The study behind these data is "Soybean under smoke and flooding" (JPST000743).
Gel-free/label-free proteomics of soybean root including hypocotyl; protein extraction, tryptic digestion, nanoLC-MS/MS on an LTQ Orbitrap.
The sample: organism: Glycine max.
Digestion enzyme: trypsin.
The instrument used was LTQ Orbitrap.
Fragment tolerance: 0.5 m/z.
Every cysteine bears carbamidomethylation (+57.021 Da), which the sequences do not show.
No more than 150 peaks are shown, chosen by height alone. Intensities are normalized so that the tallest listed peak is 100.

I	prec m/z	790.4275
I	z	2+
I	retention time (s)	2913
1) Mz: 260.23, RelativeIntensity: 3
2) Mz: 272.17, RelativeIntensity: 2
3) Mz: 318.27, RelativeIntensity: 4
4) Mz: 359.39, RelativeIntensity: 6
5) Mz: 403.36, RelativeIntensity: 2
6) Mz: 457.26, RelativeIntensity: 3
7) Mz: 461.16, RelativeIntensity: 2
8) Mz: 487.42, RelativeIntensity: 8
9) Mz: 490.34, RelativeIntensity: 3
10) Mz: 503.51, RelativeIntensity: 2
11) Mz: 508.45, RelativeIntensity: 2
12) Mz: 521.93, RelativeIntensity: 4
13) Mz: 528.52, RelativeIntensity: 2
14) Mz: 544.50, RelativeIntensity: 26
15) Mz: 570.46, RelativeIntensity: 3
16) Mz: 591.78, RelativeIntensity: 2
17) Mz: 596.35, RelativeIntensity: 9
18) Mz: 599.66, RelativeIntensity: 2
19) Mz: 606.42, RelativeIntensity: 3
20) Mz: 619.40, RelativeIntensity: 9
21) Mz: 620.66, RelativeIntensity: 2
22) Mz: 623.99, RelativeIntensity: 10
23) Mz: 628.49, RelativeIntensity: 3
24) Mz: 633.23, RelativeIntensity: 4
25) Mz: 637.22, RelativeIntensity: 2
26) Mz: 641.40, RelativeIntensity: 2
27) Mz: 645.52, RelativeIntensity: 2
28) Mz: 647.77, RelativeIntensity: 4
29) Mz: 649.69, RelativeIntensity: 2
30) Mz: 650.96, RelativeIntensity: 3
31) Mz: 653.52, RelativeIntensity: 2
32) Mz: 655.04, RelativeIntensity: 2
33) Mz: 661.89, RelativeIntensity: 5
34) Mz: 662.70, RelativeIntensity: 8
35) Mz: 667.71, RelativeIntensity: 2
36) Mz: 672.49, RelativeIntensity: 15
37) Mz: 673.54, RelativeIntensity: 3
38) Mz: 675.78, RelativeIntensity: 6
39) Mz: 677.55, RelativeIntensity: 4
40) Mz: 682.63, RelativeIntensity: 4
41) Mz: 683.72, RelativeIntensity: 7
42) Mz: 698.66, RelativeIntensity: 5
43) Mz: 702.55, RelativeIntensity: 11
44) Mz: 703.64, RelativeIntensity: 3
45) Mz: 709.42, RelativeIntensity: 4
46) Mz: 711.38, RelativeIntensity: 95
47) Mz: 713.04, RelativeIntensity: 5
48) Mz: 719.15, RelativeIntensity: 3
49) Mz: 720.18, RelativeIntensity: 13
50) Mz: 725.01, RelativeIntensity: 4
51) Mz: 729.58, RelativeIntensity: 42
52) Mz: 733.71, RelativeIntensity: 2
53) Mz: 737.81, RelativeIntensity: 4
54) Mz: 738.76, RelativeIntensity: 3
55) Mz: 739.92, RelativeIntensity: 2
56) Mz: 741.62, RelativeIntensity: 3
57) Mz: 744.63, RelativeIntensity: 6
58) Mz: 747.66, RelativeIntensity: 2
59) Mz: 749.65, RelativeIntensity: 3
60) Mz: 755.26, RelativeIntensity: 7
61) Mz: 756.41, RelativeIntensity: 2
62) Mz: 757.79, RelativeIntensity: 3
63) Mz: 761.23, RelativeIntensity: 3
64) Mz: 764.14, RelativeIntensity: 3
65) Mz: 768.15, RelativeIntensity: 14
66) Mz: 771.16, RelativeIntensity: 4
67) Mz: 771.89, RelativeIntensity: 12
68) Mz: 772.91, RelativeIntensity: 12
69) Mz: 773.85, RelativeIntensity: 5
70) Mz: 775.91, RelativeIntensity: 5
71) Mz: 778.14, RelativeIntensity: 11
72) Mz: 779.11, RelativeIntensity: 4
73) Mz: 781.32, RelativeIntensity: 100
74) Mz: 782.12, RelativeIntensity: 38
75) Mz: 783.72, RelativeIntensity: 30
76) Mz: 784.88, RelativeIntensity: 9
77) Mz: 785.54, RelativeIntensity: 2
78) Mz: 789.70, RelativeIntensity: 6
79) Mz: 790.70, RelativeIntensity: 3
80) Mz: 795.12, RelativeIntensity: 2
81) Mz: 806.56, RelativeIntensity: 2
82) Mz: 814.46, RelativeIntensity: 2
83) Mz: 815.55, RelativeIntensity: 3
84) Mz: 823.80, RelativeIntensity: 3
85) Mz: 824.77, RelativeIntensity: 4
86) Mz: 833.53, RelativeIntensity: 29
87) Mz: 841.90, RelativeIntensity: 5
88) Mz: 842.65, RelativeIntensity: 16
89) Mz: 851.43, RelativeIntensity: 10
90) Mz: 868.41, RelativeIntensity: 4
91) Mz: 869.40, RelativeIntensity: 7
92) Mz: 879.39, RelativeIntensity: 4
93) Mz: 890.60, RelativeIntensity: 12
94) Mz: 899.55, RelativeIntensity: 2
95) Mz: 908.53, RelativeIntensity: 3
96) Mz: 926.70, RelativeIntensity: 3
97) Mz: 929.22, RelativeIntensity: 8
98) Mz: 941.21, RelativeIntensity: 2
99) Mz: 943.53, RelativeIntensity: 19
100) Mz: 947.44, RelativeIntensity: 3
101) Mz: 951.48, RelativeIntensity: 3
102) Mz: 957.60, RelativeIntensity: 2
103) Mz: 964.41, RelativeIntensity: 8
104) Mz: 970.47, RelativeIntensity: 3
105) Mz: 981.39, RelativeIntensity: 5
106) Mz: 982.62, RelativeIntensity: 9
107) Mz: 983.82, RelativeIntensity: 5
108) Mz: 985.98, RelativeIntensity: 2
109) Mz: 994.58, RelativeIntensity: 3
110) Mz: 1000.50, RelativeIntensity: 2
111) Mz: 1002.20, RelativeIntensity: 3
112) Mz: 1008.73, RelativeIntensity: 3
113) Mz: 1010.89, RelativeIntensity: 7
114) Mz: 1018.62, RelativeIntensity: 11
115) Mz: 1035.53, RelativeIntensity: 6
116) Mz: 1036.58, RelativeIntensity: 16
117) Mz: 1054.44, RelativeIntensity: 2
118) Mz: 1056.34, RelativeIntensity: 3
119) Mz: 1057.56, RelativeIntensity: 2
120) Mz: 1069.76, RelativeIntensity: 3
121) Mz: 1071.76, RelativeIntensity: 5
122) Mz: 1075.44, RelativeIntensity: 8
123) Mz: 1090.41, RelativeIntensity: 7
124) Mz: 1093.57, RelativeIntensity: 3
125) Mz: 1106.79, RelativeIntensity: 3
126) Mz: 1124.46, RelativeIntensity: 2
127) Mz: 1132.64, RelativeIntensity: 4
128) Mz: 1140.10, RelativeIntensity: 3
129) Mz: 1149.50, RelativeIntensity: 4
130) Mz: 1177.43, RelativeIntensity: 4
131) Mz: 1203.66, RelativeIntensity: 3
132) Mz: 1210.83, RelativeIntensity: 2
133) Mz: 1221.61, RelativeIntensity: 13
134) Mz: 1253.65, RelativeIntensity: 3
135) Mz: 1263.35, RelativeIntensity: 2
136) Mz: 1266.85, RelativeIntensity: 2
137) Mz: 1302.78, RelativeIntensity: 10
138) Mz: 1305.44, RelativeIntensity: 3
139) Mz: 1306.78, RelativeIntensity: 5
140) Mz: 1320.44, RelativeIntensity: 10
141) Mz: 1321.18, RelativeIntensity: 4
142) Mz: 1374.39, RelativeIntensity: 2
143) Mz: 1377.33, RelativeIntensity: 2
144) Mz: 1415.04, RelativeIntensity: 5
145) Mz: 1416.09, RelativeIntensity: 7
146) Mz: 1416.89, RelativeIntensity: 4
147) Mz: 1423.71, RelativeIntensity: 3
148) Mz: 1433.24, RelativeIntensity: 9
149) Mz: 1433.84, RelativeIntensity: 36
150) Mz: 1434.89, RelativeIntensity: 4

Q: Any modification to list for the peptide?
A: No, nothing to report.

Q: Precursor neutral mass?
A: Computed: 1578.840 Da. Method: (m/z − 1.00728) × 2.

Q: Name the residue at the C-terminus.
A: The residue is lysine (K).

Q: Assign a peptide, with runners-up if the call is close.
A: GTPFSFTLGQGQVIK
Assignment confidence: 99%

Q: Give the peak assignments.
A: {"260.23": "y2", "359.39": "y3", "403.36": "b4", "487.42": "y4", "490.34": "b5", "544.50": "y5", "619.40": "b6-H2O", "672.49": "y6", "673.54": "y6 M+1", "702.55": "y13-H2O^2+", "711.38": "y13^2+", "729.58": "y7", "781.32": "prec-H2O^2+", "833.53": "b8-H2O", "842.65": "y8", "851.43": "b8", "890.60": "b9-H2O", "908.53": "b9", "943.53": "y9", "1018.62": "b10-H2O", "1036.58": "b10", "1093.57": "b11", "1203.66": "b12-H2O", "1221.61": "b12", "1302.78": "b13-H2O", "1306.78": "y12-H2O", "1433.84": "b14", "1434.89": "b14 M+1"}

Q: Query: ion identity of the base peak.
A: The m/z 781.32 peak is prec-H2O^2+, meaning the whole peptide after loss of water.

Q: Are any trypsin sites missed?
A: None.

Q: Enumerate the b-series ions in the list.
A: b4, b5, b8, b9, b10, b11, b12 and b14.